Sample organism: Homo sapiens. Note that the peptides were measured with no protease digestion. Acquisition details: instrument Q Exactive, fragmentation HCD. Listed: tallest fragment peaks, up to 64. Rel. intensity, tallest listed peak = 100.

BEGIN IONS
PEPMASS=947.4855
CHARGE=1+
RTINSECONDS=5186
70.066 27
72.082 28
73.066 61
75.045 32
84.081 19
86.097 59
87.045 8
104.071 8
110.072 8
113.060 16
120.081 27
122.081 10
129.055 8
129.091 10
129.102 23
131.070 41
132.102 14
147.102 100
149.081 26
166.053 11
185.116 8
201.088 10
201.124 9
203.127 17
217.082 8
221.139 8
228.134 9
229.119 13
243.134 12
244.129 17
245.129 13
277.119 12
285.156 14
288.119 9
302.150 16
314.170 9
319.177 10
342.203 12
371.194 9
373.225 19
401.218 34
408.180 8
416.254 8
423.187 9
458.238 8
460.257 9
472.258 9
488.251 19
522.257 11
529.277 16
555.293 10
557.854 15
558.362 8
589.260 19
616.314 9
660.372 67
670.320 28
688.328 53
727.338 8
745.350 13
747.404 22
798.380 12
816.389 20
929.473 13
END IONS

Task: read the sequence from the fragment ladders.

Taking the precursor at m/z 947.4855 with its charge of 1+, we get a neutral mass of 946.478 Da.

y ladder from the C-terminus, baseline water + proton = 19.018:
y1 132.102: +113.084 = L/I
y? 416.254: +284.152 = maybe Q + R; order not shown
y? 660.372: +244.118 = maybe F + P, or L/I + M; order not shown
y? 747.404: +87.032 = S
From the final y ion to the whole peptide (MH+): 200.08 = maybe A + E, or C + P; order not shown

b ions, from the N-terminus, starting at a proton (1.007):
b2 201.088: +200.081 = maybe A + E, or C + P; order not shown
b3 288.119: +87.031 = S
b? 589.260: +301.141 = an unresolved gap
b? 688.328: +99.068 = V
b? 745.350: +57.022 = G
b? 816.389: +71.039 = A
From the final b ion to the whole peptide (MH+ minus water): 113.09 = L/I

b 589.260 plus y 416.254 differs from the neutral mass plus two protons by 57.02 = G

These singly charged ions give only part of the sequence: (200.081 Da)S(244.118 Da)GVGAL. I and L are not distinguished.

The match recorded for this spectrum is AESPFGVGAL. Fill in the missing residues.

Gap 200.081 -> AE (200.080)
Gap 244.118 -> PF (244.121)
Total: 946.476 Da calculated, 946.478 Da from the precursor.

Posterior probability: 99%
Fragment matches:
y1: 132.102
y5: 416.254
y7: 660.372
y8: 747.404
b2: 201.088
b3: 288.119
b6: 589.260
b7: 688.328
b8: 745.350
b9: 816.389
b7-H2O: 670.320
b8-H2O: 727.338
b9-H2O: 798.380
p-H2O: 929.473
VGA internal: 228.134
GVGA internal: 285.156
PFG internal: 302.150
PFGV internal: 401.218
PFGVG internal: 458.238
PFGVGA internal: 529.277
P immonium: 70.066
V immonium: 72.082
L/I immonium: 86.097
F immonium: 120.081